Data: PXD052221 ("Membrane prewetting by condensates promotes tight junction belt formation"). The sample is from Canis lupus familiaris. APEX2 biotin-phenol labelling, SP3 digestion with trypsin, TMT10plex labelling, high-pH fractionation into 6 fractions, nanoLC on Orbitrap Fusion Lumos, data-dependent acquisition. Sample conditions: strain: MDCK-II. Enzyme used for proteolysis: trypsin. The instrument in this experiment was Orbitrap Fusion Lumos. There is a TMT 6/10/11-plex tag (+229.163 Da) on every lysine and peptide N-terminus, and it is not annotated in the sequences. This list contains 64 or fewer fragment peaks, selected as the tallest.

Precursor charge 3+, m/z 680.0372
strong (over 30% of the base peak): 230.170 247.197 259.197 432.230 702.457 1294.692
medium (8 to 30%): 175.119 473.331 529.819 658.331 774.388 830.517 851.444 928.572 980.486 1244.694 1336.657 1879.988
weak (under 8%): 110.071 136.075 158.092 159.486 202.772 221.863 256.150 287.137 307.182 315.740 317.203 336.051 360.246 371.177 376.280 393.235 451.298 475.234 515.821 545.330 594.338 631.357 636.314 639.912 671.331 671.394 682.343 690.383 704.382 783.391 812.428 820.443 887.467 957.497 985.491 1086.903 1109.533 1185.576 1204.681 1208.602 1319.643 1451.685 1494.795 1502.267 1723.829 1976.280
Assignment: KDQVEEGYSQQLR, probability 0.99
PTMs: only the fixed ones
Intensity explained: 37%
Bond coverage: 10 of 12
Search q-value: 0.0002
From protein: Dystonin (DST, A0A8I3NGF3)
Protein positions: 1428-1440
Observed mass: 2037.090 Da
Residues whose order the peaks leave open: Q10-L12
Marked peaks: [(175.119, "y1"), (631.357, "y5"), (851.444, "y7"), (980.486, "y8"), (1109.533, "y9"), (1208.602, "y10"), (1336.657, "y11"), (1451.685, "y12"), (702.457, "b2"), (830.517, "b3"), (529.819, "b5++"), (594.338, "b6++"), (1244.694, "b7"), (704.382, "b8++"), (1494.795, "b9"), (158.092, "y1-NH3"), (1319.643, "y11-NH3"), (136.075, "Y immonium"), (230.170, "whole tag")]